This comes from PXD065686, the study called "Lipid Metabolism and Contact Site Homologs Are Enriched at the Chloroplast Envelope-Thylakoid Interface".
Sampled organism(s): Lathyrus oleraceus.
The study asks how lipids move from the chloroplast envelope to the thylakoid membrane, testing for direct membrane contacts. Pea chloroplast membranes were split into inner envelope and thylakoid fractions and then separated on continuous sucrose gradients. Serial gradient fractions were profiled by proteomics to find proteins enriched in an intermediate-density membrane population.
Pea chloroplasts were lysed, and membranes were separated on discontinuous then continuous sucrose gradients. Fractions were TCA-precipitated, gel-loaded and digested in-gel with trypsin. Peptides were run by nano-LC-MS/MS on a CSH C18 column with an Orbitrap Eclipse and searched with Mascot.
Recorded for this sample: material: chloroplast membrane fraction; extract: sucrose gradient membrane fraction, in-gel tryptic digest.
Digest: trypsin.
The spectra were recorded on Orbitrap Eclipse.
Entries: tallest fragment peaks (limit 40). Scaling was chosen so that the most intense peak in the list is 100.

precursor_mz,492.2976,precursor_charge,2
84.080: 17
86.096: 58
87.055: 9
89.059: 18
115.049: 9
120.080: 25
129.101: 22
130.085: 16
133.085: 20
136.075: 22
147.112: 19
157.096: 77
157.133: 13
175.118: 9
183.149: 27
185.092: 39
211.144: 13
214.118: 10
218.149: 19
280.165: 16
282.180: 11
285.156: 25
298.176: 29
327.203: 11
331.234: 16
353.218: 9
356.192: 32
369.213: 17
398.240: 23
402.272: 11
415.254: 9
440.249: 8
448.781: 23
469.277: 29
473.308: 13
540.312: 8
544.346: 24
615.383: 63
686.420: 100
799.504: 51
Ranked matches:
* SPLAAAAAIAK [0.99]
Mods: none
Mass error: -0.5 ppm
Share of listed intensity explained: 77%
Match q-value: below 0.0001
Species: Pisum sativum
Neutral mass: 982.581 Da
Annotated peaks:
- imm(K-NH3), 84.08
- imm(L/I), 86.10
- y1-H2O, 129.10
- y1-NH3, 130.09
- y1, 147.11
- a2, 157.10
- int. PL-CO, 183.15
- b2, 185.09
- int. PL, 211.14
- int. AAA, 214.12
- y2, 218.15
- b3-H2O, 280.17
- int. PLA, 282.18
- int. AAAA, 285.16
- b3, 298.18
- int. LAAA, 327.20
- y3, 331.23
- int. PLAA, 353.22
- b4, 369.21
- y4, 402.27
- b5, 440.25
- y10++, 448.78
- y5, 473.31
- y6, 544.35
- y7, 615.38
- y8, 686.42
- y9, 799.50